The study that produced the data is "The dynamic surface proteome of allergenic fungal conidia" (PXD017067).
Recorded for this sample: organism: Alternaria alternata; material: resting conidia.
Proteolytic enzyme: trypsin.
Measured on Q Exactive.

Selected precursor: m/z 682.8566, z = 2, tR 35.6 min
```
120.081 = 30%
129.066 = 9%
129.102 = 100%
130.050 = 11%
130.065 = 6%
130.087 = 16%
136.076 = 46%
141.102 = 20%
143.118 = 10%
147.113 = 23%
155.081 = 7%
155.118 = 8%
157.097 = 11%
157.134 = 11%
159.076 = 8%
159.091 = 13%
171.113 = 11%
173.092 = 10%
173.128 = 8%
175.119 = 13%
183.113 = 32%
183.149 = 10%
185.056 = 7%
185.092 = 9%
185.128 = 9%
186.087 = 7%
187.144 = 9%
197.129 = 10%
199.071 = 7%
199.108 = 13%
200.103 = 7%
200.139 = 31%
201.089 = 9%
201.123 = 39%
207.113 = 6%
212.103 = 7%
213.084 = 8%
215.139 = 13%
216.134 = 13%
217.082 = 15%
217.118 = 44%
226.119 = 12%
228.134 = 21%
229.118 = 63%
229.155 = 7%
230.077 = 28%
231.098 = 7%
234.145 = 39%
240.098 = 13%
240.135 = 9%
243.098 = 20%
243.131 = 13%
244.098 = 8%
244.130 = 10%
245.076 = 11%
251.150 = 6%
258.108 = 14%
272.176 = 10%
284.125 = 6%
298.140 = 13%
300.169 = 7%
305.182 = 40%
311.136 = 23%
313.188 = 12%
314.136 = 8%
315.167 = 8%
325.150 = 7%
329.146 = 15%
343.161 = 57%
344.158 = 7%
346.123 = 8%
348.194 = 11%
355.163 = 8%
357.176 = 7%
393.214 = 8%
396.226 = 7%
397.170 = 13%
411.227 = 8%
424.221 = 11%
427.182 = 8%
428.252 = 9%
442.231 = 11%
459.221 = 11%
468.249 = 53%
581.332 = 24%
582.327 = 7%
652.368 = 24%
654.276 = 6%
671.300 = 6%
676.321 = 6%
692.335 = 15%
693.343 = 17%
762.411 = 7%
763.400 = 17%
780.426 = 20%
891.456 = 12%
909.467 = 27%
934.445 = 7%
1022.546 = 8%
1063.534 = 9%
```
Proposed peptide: IDNLEQALYASK
Est. probability: 99%
Chemical formula: C60H97N15O21
Precursor error: +0.2 ppm
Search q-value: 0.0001
Source protein: 6-phosphogluconate dehydrogenase, decarboxylating (AA0117_g11404, A0A177D5X7)
Position in protein: 322-333
Termini: one end was not made by the enzyme
Ion assignments: y1 +K at 147.113, y2 +S at 234.145, y3 +A at 305.182, y4 +Y at 468.249, y5 +L at 581.332, y6 +A at 652.368, y7 +Q at 780.426, y8 +E at 909.467, y9 +L at 1022.546, b2 +ID at 229.118, b3 +N at 343.161, y1-H2O at 129.102, y1-NH3 at 130.087, y2-H2O at 216.134, y2-NH3 at 217.118, y7-H2O at 762.411, y7-NH3 at 763.400, y8-H2O at 891.456, b3-H2O at 325.150, a2 at 201.123, a3 at 315.167, internal-EQA-H2O at 311.136, internal-QAL at 313.188, internal-EQA at 329.146, internal-ALY at 348.194, internal-NLE at 357.176, internal-LEQA at 442.231, imm Y at 136.076